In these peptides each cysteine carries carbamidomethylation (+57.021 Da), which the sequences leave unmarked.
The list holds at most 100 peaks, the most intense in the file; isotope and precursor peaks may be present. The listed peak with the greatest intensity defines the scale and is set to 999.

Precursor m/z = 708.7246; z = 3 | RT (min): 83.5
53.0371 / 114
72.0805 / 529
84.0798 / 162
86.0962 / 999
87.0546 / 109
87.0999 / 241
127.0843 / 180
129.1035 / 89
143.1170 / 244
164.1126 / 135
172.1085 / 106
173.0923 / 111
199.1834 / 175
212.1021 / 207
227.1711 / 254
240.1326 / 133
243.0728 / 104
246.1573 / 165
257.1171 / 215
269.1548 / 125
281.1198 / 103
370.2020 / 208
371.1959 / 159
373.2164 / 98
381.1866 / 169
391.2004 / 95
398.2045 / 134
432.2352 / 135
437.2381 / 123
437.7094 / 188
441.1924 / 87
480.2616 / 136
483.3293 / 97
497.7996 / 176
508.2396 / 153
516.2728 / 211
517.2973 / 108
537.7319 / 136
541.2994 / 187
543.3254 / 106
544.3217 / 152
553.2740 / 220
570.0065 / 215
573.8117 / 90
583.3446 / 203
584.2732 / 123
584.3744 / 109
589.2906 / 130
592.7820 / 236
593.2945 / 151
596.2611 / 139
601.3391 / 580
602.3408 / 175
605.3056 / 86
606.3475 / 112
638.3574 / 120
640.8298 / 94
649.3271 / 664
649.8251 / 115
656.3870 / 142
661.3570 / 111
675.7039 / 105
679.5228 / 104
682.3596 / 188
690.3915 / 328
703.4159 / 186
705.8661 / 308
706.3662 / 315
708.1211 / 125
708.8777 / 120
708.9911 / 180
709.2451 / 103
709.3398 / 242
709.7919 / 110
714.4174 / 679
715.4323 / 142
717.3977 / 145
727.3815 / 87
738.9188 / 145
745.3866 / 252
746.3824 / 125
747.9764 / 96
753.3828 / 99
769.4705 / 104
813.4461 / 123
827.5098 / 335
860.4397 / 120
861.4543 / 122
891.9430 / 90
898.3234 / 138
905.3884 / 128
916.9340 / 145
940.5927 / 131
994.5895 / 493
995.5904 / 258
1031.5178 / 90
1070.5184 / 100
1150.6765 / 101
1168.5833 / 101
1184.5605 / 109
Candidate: SPNVAYLPGGNNLLLGLNAGR[Methyl], tentative
Explained peaks:
* 72.0805 = immonium V
* 86.0962 = immonium L/I
* 87.0546 = immonium N
* 87.0999 = immonium L/I iso1
* 172.1085 = y(1)-NH3
* 212.1021 = PGG internal
* 246.1573 = y(2)
* 281.1198 = b(3)-H2O
* 398.2045 = b(4)
* 544.3217 = y(5)
* 553.2740 = PGGNNL internal
* 601.3391 = y(6)
* 602.3408 = y(6) iso1
* 690.3915 = y(14)++
* 714.4174 = y(7)
* 727.3815 = b(7)-H2O
* 745.3866 = b(7)
* 827.5098 = y(8)
* 940.5927 = y(9)
* 1070.5184 = b(11)
* 1184.5605 = b(12)

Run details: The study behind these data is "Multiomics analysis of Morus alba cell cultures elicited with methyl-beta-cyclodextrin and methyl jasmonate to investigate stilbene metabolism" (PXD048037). Organism of origin: Morus alba. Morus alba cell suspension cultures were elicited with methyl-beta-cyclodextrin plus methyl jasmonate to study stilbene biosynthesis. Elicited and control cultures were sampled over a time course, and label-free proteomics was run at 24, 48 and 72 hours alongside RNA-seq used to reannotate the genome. Conditions of this sample: material: suspension culture cells; extract: total protein, phenol extraction, tryptic digest. Peptides were produced with trypsin as the protease. Setup: 6550 iFunnel Q-TOF LC/MS, CID.